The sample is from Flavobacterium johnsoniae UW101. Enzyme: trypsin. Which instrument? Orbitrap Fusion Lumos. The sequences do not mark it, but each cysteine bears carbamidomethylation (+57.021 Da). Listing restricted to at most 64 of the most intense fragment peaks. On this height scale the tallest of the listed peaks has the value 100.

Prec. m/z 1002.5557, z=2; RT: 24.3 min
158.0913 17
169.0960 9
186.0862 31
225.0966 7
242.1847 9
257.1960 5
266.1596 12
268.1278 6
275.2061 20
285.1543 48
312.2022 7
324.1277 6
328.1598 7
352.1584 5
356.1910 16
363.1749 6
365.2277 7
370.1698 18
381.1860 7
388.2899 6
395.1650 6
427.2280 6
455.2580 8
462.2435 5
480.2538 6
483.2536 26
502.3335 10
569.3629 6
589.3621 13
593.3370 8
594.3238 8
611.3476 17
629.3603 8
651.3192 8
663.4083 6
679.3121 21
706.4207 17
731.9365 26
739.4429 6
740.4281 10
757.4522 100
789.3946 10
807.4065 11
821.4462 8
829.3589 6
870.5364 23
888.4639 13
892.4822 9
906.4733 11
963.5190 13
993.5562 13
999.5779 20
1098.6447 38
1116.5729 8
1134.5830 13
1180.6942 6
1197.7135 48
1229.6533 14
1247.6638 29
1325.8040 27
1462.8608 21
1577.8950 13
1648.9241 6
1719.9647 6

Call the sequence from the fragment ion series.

Neutral precursor mass: 2003.097 Da, from m/z 1002.5557 at charge 2+.

y ladder, starting at 19.018 for water plus a proton, read from the C-terminus:
y2 275.2061: +256.1883 = maybe K + K
y3 388.2899: +113.0838 = L/I
y4 502.3335: +114.0436 = N
y5 589.3621: +87.0286 = S
y7 757.4522: +168.0901 = a mass that would fit A + P
y8 870.5364: +113.0842 = L/I
y9 999.5779: +129.0415 = E
y10 1098.6447: +99.0668 = V
y11 1197.7135: +99.0688 = V
y12 1325.8040: +128.0905 = K
y13 1462.8608: +137.0568 = H
y14 1577.8950: +115.0342 = maybe D
y15 1648.9241: +71.0291 = A
y16 1719.9647: +71.0406 = A
From the last y ion up to MH+: 284.14 = a mass that would fit F + H

b ladder as read from the N-terminus, with a proton (1.007) as the base:
b2 186.0862: +185.0789 = a mass that would fit A + N, or G + Q
b3 285.1543: +99.0681 = V
b4 356.1910: +71.0367 = A
b5 427.2280: +71.0370 = A
b7 679.3121: +252.0841 = a mass that would fit D + H
b8 807.4065: +128.0944 = K
b9 906.4733: +99.0668 = V
b11 1134.5830: +228.1097 = a mass that would fit D + L/I, or E + V, or M + P
b12 1247.6638: +113.0808 = L/I

From these steps alone: (185.0789 Da)VAA(115.0342 Da)HKVVEL(168.0901 Da)SNL(256.1883 Da). Leu and Ile weigh the same, so both are written L.

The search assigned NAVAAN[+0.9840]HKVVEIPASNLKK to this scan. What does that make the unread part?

185.0789: NA, 185.080 by calculation
115.0342: N[+0.9840], 115.027 by calculation
168.0901: PA, 168.090 by calculation
256.1883: KK, 256.190 by calculation
The whole peptide comes to 2003.116 Da, against 2003.097 measured.

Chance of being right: 99%
Annotation:
275.2061 y2
388.2899 y3
502.3335 y4
589.3621 y5
757.4522 y7
870.5364 y8
999.5779 y9
1098.6447 y10
1197.7135 y11
1325.8040 y12
663.4083 y12++
1462.8608 y13
731.9365 y13++
1577.8950 y14
1648.9241 y15
1719.9647 y16
186.0862 b2
285.1543 b3
356.1910 b4
427.2280 b5
679.3121 b7
807.4065 b8
906.4733 b9
1134.5830 b11
1247.6638 b12
257.1960 y2-H2O
739.4429 y7-H2O
740.4281 y7-NH3
1180.6942 y11-NH3
268.1278 b3-NH3
789.3946 b8-H2O
888.4639 b9-H2O
1116.5729 b11-H2O
1229.6533 b12-H2O
158.0913 a2
651.3192 a7
993.5562 precursor-H2O++
169.0960 int PA
242.1847 int LK
266.1596 int HK
324.1277 int AN[+0.9840]H
365.2277 int HKV
370.1698 int PASN
381.1860 int N[+0.9840]HK
395.1650 int AAN[+0.9840]H
480.2538 int N[+0.9840]HKV
483.2536 int PASNL
611.3476 int PASNLK